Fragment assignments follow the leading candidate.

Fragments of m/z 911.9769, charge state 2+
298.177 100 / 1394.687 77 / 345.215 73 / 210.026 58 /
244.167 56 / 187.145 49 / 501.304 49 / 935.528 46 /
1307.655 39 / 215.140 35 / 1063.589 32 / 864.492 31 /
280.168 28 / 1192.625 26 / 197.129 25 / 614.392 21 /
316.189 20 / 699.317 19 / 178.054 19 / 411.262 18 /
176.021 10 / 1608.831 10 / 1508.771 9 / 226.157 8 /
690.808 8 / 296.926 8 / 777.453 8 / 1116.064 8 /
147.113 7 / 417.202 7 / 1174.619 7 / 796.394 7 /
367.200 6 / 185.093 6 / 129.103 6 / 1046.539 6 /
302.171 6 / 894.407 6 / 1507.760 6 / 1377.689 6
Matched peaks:
147.113: y1
244.167: y2
345.215: y3
501.304: y5
614.392: y6
777.453: y7
864.492: y8
935.528: y9
1063.589: y10
1192.625: y11
1307.655: y12
1394.687: y13
1507.760: y14
1608.831: y15
215.140: b2
316.189: b3
129.103: y1-H2O
226.157: y2-H2O
1174.619: y11-H2O
796.394: y15-NH3++
197.129: b2-H2O
298.177: b3-H2O
411.262: b4-H2O
187.145: a2
302.171: int(TLS)
417.202: int(TLSD)
1508.771: y14 iso1
Match: LTTLSDEQASYIGVTPK, very high, 99%
Modifications: none
Share of listed intensity explained: 81%
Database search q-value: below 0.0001
Neutral mass: 1821.939 Da
Order taken from the database: L1-T2, G13-V14

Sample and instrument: Protease used: trypsin. Data acquired on Q Exactive.